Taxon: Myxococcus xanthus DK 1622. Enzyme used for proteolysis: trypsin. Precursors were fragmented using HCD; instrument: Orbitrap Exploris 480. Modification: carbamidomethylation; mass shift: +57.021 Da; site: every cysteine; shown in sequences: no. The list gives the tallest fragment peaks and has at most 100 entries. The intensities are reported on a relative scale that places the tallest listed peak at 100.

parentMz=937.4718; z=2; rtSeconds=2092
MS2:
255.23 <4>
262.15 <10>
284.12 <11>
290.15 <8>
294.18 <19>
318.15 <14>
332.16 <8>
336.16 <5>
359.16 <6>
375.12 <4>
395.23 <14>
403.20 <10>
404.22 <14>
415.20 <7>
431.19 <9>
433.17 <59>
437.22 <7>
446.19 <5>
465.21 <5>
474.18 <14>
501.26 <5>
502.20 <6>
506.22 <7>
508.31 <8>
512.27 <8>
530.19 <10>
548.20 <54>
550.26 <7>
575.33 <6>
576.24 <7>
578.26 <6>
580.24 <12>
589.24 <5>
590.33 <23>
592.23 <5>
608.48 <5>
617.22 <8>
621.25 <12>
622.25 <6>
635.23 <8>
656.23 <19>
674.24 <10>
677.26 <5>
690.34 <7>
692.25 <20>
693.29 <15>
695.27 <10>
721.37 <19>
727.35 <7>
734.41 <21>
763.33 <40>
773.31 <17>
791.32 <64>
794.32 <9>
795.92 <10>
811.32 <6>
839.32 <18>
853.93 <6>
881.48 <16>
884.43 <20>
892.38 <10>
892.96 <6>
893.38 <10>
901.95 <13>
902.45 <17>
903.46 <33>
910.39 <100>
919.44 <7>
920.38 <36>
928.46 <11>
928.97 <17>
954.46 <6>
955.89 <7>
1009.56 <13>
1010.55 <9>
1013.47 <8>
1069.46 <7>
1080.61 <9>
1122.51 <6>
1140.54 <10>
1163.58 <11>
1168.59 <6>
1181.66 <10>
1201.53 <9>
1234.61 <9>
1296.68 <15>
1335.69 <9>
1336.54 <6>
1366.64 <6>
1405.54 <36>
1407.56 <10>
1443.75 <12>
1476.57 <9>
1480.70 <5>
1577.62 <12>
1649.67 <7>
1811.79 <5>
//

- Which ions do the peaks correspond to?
  y2 +FK = 294.18, y3 +T = 395.23, y4 +I = 508.31, y6 +PE = 734.41, y7 +F = 881.48, y8 +K = 1009.56, y9 +A = 1080.61, y10 +T = 1181.66, y11 +D = 1296.68, y12 +F = 1443.75, y13++ +F = 795.92, y15++ +PD = 901.95, b3 +APD = 284.12, b4 +F = 431.19, b5 +F = 578.26, b6 +D = 693.29, b10 = 1140.54, b12 +PE = 1366.64, a4 = 403.20, a5 = 550.26, p-H2O++ = 928.46, p-NH3++ = 928.97

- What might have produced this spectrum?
  APDFFDTAKFPEITFK (secure, 99%)

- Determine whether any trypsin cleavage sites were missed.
  The count is 1, after K9.